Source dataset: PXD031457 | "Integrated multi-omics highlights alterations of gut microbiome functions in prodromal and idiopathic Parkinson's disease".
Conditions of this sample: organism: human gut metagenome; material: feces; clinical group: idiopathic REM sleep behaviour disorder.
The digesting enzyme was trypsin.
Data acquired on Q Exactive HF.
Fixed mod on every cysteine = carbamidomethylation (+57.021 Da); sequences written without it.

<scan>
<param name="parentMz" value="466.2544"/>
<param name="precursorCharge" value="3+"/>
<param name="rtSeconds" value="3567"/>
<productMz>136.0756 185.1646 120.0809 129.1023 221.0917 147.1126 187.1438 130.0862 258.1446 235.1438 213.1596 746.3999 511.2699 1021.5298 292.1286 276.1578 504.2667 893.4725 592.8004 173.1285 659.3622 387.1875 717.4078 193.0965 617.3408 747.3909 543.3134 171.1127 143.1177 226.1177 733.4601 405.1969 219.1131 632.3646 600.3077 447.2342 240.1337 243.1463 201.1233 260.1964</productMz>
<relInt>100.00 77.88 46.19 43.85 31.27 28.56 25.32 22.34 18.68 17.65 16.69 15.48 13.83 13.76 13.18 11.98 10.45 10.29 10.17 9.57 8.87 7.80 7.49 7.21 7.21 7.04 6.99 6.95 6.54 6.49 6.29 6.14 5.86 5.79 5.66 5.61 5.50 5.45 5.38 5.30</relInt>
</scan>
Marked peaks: 120.0809 (imm. F); 129.1023 (y1-H2O); 130.0862 (y1-NH3); 136.0756 (imm. Y); 147.1126 (y1); 185.1646 (a2); 193.0965 (internal-YG-CO); 213.1596 (b2); 219.1131 (internal-AF); 221.0917 (internal-YG); 243.1463 (internal-NK); 258.1446 (y2-H2O); 276.1578 (y2); 292.1286 (internal-YGA); 387.1875 (y3-H2O); 405.1969 (y3); 447.2342 (y7^2+); 504.2667 (y4); 511.2699 (y9^2+); 592.8004 (y10^2+); 632.3646 (y5); 746.3999 (y6); 747.3909 (b7-H2O); 1021.5298 (y9)
Assignment: IVYGAFNKVEEK - almost certain
Modifications: none; Molecular formula: C65H101N15O19; Matched intensity: 79%; Measured neutral mass: 1395.741 Da; Stretches of unproven order: I1-V2, G4-A5